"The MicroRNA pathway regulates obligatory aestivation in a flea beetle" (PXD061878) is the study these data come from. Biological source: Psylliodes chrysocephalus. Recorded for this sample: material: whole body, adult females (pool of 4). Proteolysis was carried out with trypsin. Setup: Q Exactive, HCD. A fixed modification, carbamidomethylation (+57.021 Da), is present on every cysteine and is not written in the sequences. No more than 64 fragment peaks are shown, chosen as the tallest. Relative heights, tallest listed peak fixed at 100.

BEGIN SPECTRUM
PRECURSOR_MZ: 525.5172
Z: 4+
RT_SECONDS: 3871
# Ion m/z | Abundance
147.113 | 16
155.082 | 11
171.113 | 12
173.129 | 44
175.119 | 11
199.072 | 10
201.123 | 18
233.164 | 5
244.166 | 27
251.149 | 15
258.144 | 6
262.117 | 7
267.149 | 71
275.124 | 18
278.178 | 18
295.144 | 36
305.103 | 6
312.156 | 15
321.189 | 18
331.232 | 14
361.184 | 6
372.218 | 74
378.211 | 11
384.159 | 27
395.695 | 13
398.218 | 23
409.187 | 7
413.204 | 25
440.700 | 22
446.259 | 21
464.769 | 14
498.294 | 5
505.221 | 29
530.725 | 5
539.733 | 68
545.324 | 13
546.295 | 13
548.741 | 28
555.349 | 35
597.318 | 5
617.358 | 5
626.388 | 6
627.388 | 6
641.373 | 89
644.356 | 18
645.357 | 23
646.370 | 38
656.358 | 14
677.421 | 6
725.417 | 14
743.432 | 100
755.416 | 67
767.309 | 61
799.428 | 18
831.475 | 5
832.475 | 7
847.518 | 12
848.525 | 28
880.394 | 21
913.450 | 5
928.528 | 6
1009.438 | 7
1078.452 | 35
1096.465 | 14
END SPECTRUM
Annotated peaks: y1 147.113, y3 331.232, y4 446.259, y5 545.324, y6 646.370, y7 743.432, y7^2 372.218, b2 275.124, b6 767.309, b6^2 384.159, b7 880.394, b7^2 440.700, b8 1009.438, b8^2 505.221, b9 1096.465, b9^2 548.741, y2-NH3 201.123, y7-H2O 725.417, b9-H2O 1078.452, b9-H2O^2 539.733, PTVD internal 413.204
Proposed peptides:
#1 HHFSEELESLFPTVDLAK 99%
Chemical formula: C96H143N23O30; Monoisotopic mass: 2098.0371 Da; Matched intensity: 46%; Backbone bonds with an ion: 11 of 17; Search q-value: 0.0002; Order taken from the database: F3-E6, L10-F11, L16-A17
Probably mixed in: LHFFVPGFAPLTPK, 3+, precursor 524.30. Ions: y2 244.166, b2 251.149, b3 398.218, y5 555.349, y6 626.388, b5 644.356